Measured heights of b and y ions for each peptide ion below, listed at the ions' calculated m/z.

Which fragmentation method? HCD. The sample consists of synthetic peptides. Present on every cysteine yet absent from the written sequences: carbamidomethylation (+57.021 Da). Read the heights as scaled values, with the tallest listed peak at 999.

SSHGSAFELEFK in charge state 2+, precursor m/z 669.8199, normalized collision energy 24
-----
147.11,50 y(1)+
175.07,20 b(2)+
294.18,180 y(2)+
312.13,120 b(3)+
369.15,60 b(4)+
423.22,40 y(3)+
456.18,40 b(5)+
458.71,20 b(9)++
523.23,20 b(10)++
527.22,30 b(6)+
536.31,50 y(4)+
582.79,999 y(10)++
626.30,100 y(11)++
665.35,30 y(5)+
674.29,20 b(7)+
803.33,50 b(8)+
812.42,50 y(6)+
883.46,50 y(7)+
916.42,50 b(9)+
970.49,90 y(8)+
1027.51,350 y(9)+
1045.46,170 b(10)+
1164.57,10 y(10)+
1192.53,50 b(11)+
-----

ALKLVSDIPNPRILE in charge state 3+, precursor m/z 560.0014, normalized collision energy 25
-----
148.06,60 y(1)+
185.13,10 b(2)+
261.14,20 y(2)+
314.19,20 y(5)++
364.22,40 b(7)++
419.74,999 y(7)++
426.31,20 b(4)+
476.28,20 y(8)++
525.38,30 b(5)+
627.38,220 y(5)+
652.89,10 b(12)++
709.43,50 b(13)++
727.43,270 b(7)+
741.43,80 y(6)+
765.97,30 b(14)++
838.48,300 y(7)+
840.52,210 b(8)+
-----

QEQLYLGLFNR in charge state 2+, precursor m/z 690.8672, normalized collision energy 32
-----
175.12,172 y(1)+
258.11,252 b(2)+
289.16,91 y(2)+
386.17,232 b(3)+
436.23,212 y(3)+
499.25,71 b(4)+
549.31,111 y(4)+
606.34,979 y(5)+
662.31,30 b(5)+
719.42,797 y(6)+
882.48,999 y(7)+
995.57,434 y(8)+
1123.63,444 y(9)+
1252.67,50 y(10)+
-----

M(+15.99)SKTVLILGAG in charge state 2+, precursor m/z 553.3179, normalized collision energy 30
-----
147.08,350 y(2)+
204.10,340 y(3)+
235.07,20 b(2)+
317.18,230 y(4)+
338.69,80 b(6)++
363.17,30 b(3)+
395.23,210 b(7)++
430.27,30 y(5)+
451.77,170 b(8)++
464.22,30 b(4)+
480.28,190 b(9)++
563.29,90 b(5)+
676.37,679 b(6)+
789.45,999 b(7)+
902.54,180 b(8)+
959.56,150 b(9)+
-----

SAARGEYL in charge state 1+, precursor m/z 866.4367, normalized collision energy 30
-----
159.08,220 b(2)+
230.11,150 b(3)+
295.17,90 y(2)+
386.21,999 b(4)+
443.24,80 b(5)+
572.28,949 b(6)+
637.33,120 y(5)+
708.37,90 y(6)+
735.34,370 b(7)+
-----

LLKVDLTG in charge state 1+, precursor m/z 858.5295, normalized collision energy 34
-----
177.09,50 y(2)+
227.18,190 b(2)+
290.17,20 y(3)+
355.27,280 b(3)+
454.34,999 b(4)+
504.27,20 y(5)+
569.37,679 b(5)+
632.36,400 y(6)+
682.45,490 b(6)+
745.45,60 y(7)+
783.50,230 b(7)+
-----

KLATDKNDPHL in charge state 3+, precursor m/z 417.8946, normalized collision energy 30
-----
132.10,158 y(1)+
242.19,63 b(2)+
269.16,347 y(2)+
313.22,21 b(3)+
362.19,32 y(6)++
366.21,999 y(3)+
443.74,158 b(8)++
470.23,53 y(8)++
481.24,42 y(4)+
492.26,42 b(9)++
505.75,95 y(9)++
529.30,95 b(5)+
560.79,42 b(10)++
562.29,74 y(10)++
595.28,105 y(5)+
657.39,32 b(6)+
723.38,32 y(6)+
838.41,32 y(7)+
939.45,32 y(8)+
-----